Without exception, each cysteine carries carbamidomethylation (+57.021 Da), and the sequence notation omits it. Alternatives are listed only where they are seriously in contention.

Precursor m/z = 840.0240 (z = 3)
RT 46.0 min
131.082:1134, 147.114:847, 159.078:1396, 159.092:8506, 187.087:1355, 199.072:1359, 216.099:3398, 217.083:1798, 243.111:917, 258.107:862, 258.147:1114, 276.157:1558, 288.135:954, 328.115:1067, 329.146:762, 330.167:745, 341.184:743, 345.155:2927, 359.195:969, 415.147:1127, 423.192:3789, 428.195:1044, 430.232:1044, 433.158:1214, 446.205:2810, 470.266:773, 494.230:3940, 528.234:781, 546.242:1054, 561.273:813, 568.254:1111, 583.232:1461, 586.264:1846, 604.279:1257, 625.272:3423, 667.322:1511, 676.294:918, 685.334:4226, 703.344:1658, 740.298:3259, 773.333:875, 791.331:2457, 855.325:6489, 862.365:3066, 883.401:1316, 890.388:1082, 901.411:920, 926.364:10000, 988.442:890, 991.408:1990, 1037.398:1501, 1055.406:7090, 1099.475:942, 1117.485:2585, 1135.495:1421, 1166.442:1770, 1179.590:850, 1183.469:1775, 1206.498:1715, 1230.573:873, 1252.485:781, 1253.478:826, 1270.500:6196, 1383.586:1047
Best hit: SAWTGTVSESEISQEADDMAM[Oxidation]EK
Reliability: 0.99
Alternative assignments: none in contention
Elemental formula: C102H160N26O44S2
Share of listed intensity explained: 87%
Bonds covered: 17 of 22
Protein's organism: Homo sapiens
Observed mass: 2517.050 Da
Order taken from the database: S1-A2, G5-T6, S8-E11
Fragment matches: 131.082 (a2), 147.114 (y1), 159.078 (b2), 159.092 (immonium W), 199.072 (int. SE-H2O), 216.099 (int. SQ), 217.083 (int. SE), 258.147 (y2-H2O), 276.157 (y2), 288.135 (int. WT), 329.146 (int. QEA), 330.167 (int. SEI), 345.155 (b3), 359.195 (y3-CH4SO), 423.192 (y3), 428.195 (b4-H2O), 430.232 (y4-CH4SO), 433.158 (int. SESE), 446.205 (b4), 494.230 (y4), 561.273 (y5-CH4SO), 583.232 (y10-H2O++), 586.264 (b6-H2O), 604.279 (b6), 625.272 (y5), 685.334 (b7-H2O), 703.344 (b7), 740.298 (y6), 791.331 (y14-H2O++), 855.325 (y7), 862.365 (y8-CH4SO), 901.411 (b9-H2O), 926.364 (y8), 988.442 (b10-H2O), 991.408 (y9-CH4SO), 1037.398 (y9-H2O), 1055.406 (y9), 1117.485 (b11-H2O), 1135.495 (b11), 1166.442 (y10-NH3), 1183.469 (y10), 1206.498 (y11-CH4SO), 1230.573 (b12-H2O), 1252.485 (y11-H2O), 1253.478 (y11-NH3), 1270.500 (y11), 1383.586 (y12)

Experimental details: Material from Homo sapiens was analysed. Fragmentation: HCD.